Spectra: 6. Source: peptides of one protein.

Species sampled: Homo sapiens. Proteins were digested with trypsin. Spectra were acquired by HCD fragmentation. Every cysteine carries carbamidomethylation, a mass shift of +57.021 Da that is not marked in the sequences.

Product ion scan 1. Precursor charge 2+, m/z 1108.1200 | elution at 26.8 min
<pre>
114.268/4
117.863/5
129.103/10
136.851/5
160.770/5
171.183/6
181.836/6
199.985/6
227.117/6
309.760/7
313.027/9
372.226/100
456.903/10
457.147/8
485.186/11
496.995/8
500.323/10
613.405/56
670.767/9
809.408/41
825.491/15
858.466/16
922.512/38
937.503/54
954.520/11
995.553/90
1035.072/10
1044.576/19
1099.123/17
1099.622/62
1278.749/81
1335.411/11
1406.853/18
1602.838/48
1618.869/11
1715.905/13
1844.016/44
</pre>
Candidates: {"PKPEEEVKPVKEPDIKPQK": "99%"}
Identified fragments:
y1-H2O: 129.103
y3: 372.226
internal PEEE: 485.186
y4: 500.323
y5: 613.405
b7: 809.408
y7: 825.491
b15^2: 858.466
b16^2: 922.512
b8: 937.503
y8: 954.520
y17^2: 995.553
b18^2: 1035.072
parent-H2O^2: 1099.123
parent-NH3^2: 1099.622
y11: 1278.749
y12: 1406.853
b14: 1602.838
b15: 1715.905
b16: 1844.016

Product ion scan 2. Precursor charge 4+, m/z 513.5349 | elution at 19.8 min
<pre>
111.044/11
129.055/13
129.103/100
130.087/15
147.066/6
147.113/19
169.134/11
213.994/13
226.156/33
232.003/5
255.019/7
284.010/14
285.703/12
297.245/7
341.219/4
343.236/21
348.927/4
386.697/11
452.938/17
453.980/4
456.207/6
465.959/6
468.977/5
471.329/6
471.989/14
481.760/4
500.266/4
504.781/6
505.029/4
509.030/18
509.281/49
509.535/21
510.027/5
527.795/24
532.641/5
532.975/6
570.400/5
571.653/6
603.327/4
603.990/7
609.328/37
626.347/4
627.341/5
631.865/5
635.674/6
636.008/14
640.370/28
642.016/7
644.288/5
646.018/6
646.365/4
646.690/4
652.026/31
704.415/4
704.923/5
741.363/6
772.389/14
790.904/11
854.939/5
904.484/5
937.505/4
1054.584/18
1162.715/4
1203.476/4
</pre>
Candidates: {"PKDDSTKPKPEEEVKPVK": "99%"}
Identified fragments:
y1-H2O: 129.103
y1-NH3: 130.087
y1: 147.113
b2: 226.156
y5^2: 285.703
y6-H2O^2: 341.219
y3: 343.236
b7^2: 386.697
b4: 456.207
y4: 471.329
parent-H2O^4: 509.030
parent-NH3^4: 509.281
parent-NH3^4+i: 509.535
y9^2: 527.795
y14^3: 532.641
y14^3+i: 532.975
y5: 570.400
y16^3: 609.328
b17^3: 635.674
y11^2: 640.370
b6: 644.288
y17^3: 652.026
y12^2: 704.415
b13^2: 741.363
b7: 772.389
b14^2: 790.904
b15^2: 854.939
y16-H2O^2: 904.484
y9: 1054.584

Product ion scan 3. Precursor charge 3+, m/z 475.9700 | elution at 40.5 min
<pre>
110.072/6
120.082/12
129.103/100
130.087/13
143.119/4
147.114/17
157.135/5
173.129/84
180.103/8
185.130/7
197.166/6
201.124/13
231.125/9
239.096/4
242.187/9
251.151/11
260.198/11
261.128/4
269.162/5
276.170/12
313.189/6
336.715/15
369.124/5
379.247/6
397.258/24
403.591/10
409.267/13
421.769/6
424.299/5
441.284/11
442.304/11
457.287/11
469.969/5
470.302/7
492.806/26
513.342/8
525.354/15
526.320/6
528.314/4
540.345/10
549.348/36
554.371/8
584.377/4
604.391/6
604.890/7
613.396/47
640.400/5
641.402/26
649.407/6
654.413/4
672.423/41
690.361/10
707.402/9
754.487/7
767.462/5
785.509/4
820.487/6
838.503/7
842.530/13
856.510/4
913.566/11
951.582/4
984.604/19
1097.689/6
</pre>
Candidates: {"SLKIAAGIFKHLK": "99%"}
Identified fragments:
H immonium: 110.072
F immonium: 120.082
y1-H2O: 129.103
y1-NH3: 130.087
y1: 147.114
internal IA-CO: 157.135
a2: 173.129
internal IA: 185.130
b2: 201.124
y2-H2O: 242.187
internal HL: 251.151
y2: 260.198
internal FK: 276.170
internal IAAG: 313.189
y5^2: 336.715
y3-H2O: 379.247
y3: 397.258
y11^3: 409.267
y7^2: 421.769
b4-H2O: 424.299
b4: 442.304
y8^2: 457.287
parent-H2O^3: 469.969
parent-H2O^3+i: 470.302
y9^2: 492.806
b5: 513.342
y4: 525.354
internal IFKH: 526.320
y10^2: 549.348
b6: 584.377
y11^2: 613.396
b12^2: 640.400
b7: 641.402
y5: 672.423
b8: 754.487
y6: 785.509
y7: 842.530
y8: 913.566
y9: 984.604
y10: 1097.689

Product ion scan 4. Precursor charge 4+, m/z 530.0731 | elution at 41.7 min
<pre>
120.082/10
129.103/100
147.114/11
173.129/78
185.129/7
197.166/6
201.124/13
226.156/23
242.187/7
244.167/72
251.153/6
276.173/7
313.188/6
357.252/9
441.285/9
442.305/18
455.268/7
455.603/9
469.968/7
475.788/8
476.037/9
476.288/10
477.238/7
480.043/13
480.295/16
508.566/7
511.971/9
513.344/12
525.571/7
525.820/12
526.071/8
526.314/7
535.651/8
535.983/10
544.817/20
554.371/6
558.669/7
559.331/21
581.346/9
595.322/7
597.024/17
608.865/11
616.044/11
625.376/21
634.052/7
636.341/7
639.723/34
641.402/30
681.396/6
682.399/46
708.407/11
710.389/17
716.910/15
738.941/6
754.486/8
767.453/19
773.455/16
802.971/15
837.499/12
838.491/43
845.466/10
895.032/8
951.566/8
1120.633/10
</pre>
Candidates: {"SLKIAAGIFKHLKESHLPK": "99%"}
Identified fragments:
F immonium: 120.082
y1-H2O: 129.103
y1: 147.114
a2: 173.129
internal IA: 185.129
b2: 201.124
y2-H2O: 226.156
internal LK: 242.187
y2: 244.167
internal HL: 251.153
internal FK: 276.173
internal IAAG: 313.188
y3: 357.252
b4: 442.305
y11^3: 455.268
y11^3+i: 455.603
b13^3: 469.968
y8^2: 476.288
y17^4: 480.043
y17^4+i: 480.295
y13^3: 511.971
b5: 513.344
parent-H2O^4: 525.571
parent-NH3^4: 525.820
parent-NH3^4+i: 526.071
internal IFKH: 526.314
y14^3: 535.651
y14^3+i: 535.983
y9^2: 544.817
y15^3: 559.331
y5: 581.346
y16^3: 597.024
y10^2: 608.865
b17^3: 625.376
y17^3: 639.723
b7: 641.402
y11^2: 682.399
y6: 710.389
y12^2: 738.941
b8: 754.486
y13^2: 767.453
y14^2: 802.971
y16^2: 895.032
y8: 951.566

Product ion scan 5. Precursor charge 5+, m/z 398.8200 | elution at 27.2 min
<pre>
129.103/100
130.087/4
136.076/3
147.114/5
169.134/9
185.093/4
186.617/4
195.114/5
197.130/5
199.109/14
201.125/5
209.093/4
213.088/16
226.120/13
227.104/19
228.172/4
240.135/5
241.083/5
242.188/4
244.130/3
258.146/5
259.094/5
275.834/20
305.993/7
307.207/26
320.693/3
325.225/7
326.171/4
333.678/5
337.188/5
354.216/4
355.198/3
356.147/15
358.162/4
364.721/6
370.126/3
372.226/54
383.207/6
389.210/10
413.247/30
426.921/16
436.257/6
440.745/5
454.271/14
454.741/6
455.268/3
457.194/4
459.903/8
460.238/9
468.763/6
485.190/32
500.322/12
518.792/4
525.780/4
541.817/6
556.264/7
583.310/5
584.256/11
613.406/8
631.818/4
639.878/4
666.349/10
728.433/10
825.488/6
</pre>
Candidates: {"PEEEVKPVKEPDIKPQK": "90%"}
Identified fragments:
y1-H2O: 129.103
y1-NH3: 130.087
y1: 147.114
internal PV-CO: 169.134
internal PD-CO: 185.093
y3^2: 186.617
internal PV: 197.130
a2: 199.109
b2-H2O: 209.093
internal PD: 213.088
internal PQ: 226.120
b2: 227.104
internal VK: 228.172
internal EE-H2O: 241.083
internal IK: 242.188
y2-NH3: 258.146
internal EE: 259.094
y7^3: 275.834
y5^2: 307.207
internal VKP: 325.225
internal PDI: 326.171
y3-H2O: 354.216
y3-NH3: 355.198
b3: 356.147
internal EEV: 358.162
y6^2: 364.721
y3: 372.226
b10^3: 389.210
y7^2: 413.247
y11^3: 426.921
internal EVKP: 454.271
b8^2: 454.741
a4: 457.194
b12^3: 459.903
b12^3+i: 460.238
y8-H2O^2: 468.763
b4: 485.190
y4: 500.322
b9^2: 518.792
y9^2: 541.817
a5: 556.264
b10^2: 583.310
b5: 584.256
y5: 613.406
y11^2: 639.878
internal PVKEPD: 666.349
y6: 728.433
y7: 825.488

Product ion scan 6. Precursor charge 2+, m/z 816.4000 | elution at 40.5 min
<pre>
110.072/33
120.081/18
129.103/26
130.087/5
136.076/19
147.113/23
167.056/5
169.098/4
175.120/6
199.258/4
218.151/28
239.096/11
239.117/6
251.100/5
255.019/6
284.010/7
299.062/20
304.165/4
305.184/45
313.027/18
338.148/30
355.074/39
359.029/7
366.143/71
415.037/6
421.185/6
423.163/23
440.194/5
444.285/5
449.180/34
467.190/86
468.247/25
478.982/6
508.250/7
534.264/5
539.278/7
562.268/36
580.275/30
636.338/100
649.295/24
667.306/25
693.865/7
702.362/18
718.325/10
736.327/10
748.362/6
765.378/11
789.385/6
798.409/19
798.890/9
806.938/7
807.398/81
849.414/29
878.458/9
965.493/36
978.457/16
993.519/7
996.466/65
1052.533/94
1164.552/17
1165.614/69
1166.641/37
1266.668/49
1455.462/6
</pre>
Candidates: {"[Acetyl]-ADHTLSSLEPAYSAK": "99%"}
Identified fragments:
H immonium: 110.072
y1-H2O: 129.103
y1-NH3: 130.087
Y immonium: 136.076
y1: 147.113
internal PA: 169.098
y2: 218.151
internal HT: 239.117
y3: 305.184
a3: 338.148
b3: 366.143
b4-H2O: 449.180
b4: 467.190
y4: 468.247
y5: 539.278
b5-H2O: 562.268
b5: 580.275
y6: 636.338
b6-H2O: 649.295
b6: 667.306
y13^2: 702.362
b7-H2O: 736.327
y7-NH3: 748.362
y7: 765.378
parent-H2O^2: 807.398
b8-H2O: 849.414
y8: 878.458
y9: 965.493
b9-H2O: 978.457
b9: 996.466
y10: 1052.533
b11: 1164.552
y11: 1165.614
y12: 1266.668

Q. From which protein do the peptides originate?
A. BRO1 domain-containing protein BROX (BROX, Q5VW32).

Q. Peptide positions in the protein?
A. SLKIAAGIFKHLK (146-158), SLKIAAGIFKHLKESHLPK (146-164), ADHTLSSLEPAYSAK (223-237), PKDDSTKPKPEEEVKPVK (379-396), PKPEEEVKPVKEPDIKPQK (386-404), PEEEVKPVKEPDIKPQK (388-404).

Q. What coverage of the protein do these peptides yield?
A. covered=60; length=411 residues; coverage=15%